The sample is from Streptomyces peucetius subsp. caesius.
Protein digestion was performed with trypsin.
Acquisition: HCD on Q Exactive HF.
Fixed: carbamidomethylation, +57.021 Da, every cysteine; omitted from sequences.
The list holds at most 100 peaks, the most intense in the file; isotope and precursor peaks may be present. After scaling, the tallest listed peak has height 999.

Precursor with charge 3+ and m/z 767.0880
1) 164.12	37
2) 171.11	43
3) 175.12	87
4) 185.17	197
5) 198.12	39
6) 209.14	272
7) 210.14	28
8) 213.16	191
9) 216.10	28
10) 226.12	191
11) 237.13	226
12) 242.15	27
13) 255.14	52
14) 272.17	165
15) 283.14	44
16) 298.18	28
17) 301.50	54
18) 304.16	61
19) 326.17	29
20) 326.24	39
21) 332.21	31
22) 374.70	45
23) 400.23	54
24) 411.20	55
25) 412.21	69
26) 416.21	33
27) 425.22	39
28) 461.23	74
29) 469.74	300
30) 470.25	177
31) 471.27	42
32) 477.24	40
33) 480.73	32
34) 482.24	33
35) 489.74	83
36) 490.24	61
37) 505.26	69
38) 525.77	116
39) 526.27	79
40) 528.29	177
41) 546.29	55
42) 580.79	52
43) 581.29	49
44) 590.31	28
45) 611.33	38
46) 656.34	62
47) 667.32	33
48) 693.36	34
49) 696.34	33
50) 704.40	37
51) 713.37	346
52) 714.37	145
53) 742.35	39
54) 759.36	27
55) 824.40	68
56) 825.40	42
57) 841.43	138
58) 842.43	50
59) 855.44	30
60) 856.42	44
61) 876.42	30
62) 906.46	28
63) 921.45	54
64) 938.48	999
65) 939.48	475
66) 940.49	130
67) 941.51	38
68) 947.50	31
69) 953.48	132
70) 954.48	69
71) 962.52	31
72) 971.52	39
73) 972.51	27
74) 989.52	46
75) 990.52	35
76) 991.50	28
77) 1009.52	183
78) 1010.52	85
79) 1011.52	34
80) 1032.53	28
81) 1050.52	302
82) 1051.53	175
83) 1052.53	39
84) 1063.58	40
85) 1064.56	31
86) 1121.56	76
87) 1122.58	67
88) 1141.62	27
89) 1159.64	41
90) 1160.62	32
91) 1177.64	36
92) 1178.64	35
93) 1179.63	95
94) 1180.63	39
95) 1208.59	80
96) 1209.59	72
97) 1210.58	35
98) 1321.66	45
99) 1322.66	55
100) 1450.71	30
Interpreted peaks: 175.12 is y_1, 272.17 is y_2, 400.23 is y_3, 471.27 is y_4, 528.29 is y_5, 656.34 is y_6, 713.37 is y_7, 841.43 is y_8, 938.48 is y_9, 469.74 is y_9 2+, 1009.52 is y_10, 505.26 is y_10 2+, 1122.58 is y_11, 1179.63 is y_12, 590.31 is y_12 2+, 213.16 is b_2, 326.24 is b_3, 704.40 is b_6, 1177.64 is b_11, 255.14 is y_2-NH3, 696.34 is y_7-NH3, 824.40 is y_8-NH3, 921.45 is y_9-NH3, 461.23 is y_9-NH3 2+, 989.52 is b_9-H2O, 1159.64 is b_11-H2O, 1160.62 is b_11-NH3, 185.17 is a_2, 171.11 is internal LG, 198.12 is internal PQ-CO, 216.10 is internal SQ, 226.12 is internal PQ, 242.15 is internal GIA, 283.14 is internal PQG, 411.20 is internal PQGQ, 470.25 is y_9 2+ M+1, 714.37 is y_7 M+1, 825.40 is y_8-NH3 M+1, 842.43 is y_8 M+1, 939.48 is y_9 M+1, 940.49 is y_9 M+2, 990.52 is b_9-H2O M+1, 1010.52 is y_10 M+1, 1011.52 is y_10 M+2, 1178.64 is b_11 M+1, 1180.63 is y_12 M+1
Call: LVLSQYTTTLGIAPQGQGAQPR (secure, 99%)
Mods: none | Chemical formula: C101H167N29O32 | Explained intensity: 62% | Bonds covered: 15 of 21 | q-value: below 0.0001